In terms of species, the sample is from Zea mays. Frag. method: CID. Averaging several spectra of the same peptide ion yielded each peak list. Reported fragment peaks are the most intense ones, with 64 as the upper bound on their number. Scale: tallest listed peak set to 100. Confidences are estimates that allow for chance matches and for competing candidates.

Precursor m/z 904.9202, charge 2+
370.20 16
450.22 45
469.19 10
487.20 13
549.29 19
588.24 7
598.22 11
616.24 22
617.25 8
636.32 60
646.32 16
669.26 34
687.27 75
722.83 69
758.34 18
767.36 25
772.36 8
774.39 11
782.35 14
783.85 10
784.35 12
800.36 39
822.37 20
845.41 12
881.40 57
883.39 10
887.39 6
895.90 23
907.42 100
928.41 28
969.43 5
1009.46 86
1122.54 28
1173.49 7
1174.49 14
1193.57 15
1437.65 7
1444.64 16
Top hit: EIEDEAIQNMSVTSSR (firm, 99%)
Modified residues: none; Chemical formula: C72H121N21O31S; Residues whose order the peaks leave open: E1-I2, T13-R16
Marked peaks:
370.20 16 ?
450.22 45 y4
469.19 10 b4-H2O
487.20 13 b4
549.29 19 y5
588.24 7 a5
598.22 11 b5-H2O
616.24 22 b5
617.25 8 b5 M+1
636.32 60 y6
646.32 16 ?
669.26 34 b6-H2O
687.27 75 b6
722.83 69 ?
758.34 18 ?
767.36 25 y7
772.36 8 a7
774.39 11 ?
782.35 14 b7-H2O
783.85 10 y14++
784.35 12 y14++ M+1
800.36 39 b7
822.37 20 ?
845.41 12 ?
881.40 57 y8
883.39 10 ?
887.39 6 ?
895.90 23 precursor-H2O++
907.42 100 ?
928.41 28 b8
969.43 5 ?
1009.46 86 y9
1122.54 28 y10
1173.49 7 b10
1174.49 14 ?
1193.57 15 y11
1437.65 7 y13
1444.64 16 ?